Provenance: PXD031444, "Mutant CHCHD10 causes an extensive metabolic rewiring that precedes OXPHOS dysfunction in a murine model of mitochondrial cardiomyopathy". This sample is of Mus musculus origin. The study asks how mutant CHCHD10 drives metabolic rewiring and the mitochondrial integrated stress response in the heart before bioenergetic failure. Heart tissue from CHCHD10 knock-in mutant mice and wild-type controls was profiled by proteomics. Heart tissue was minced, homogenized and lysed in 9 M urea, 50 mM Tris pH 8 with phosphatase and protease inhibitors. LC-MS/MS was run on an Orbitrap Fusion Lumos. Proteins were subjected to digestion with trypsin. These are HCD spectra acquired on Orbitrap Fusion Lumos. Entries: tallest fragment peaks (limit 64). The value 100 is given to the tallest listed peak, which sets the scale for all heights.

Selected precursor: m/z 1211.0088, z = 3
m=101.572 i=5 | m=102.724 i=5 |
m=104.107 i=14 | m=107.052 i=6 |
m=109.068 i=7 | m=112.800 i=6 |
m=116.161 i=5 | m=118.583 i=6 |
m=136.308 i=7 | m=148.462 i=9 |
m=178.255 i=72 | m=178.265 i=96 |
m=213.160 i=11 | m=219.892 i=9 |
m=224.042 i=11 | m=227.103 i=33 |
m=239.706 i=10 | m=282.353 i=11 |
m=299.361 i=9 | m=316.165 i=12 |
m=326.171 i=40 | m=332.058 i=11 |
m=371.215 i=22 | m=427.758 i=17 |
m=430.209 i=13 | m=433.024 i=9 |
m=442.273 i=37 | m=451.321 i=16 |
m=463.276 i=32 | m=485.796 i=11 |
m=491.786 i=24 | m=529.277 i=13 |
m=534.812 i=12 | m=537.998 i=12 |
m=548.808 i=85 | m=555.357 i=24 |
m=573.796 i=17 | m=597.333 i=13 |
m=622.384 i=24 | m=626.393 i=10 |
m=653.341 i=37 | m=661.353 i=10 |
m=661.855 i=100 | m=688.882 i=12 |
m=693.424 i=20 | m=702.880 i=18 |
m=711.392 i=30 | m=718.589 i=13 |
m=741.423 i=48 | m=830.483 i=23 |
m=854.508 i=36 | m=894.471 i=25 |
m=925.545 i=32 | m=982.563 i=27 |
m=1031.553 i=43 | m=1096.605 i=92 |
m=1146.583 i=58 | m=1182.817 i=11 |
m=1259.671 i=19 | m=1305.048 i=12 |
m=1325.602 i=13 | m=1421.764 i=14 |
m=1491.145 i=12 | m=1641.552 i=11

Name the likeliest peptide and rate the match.
[TMTpro]-HIADLAGNPEVILPVPAFNVIN[Deamidated]GGSHAGNK[TMTpro] [confident, 99%]

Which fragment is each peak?
int(VI) 213.160 | int(PE) 227.103 | int(PAF) 316.165 | int(PEV) 326.171 | b(4)^2+ 371.215 | b(5)^2+ 427.758 | int(PAFN) 430.209 | b(1) 442.273 | y(1) 451.321 | b(6)^2+ 463.276 | b(7)^2+ 491.786 | int(PAFNV) 529.277 | b(8)^2+ 548.808 | b(2) 555.357 | y(9)^2+ 573.796 | b(9)^2+ 597.333 | y(3) 622.384 | b(3) 626.393 | b(10)-NH3^2+ 653.341 | b(10)^2+ 661.855 | y(4) 693.424 | b(11)-NH3^2+ 702.880 | b(11)^2+ 711.392 | b(4) 741.423 | y(5) 830.483 | b(5) 854.508 | y(15)^2+ 894.471 | b(6) 925.545 | b(7) 982.563 | y(8) 1031.553 | b(8) 1096.605 | y(9) 1146.583 | y(10) 1259.671 | b(11) 1421.764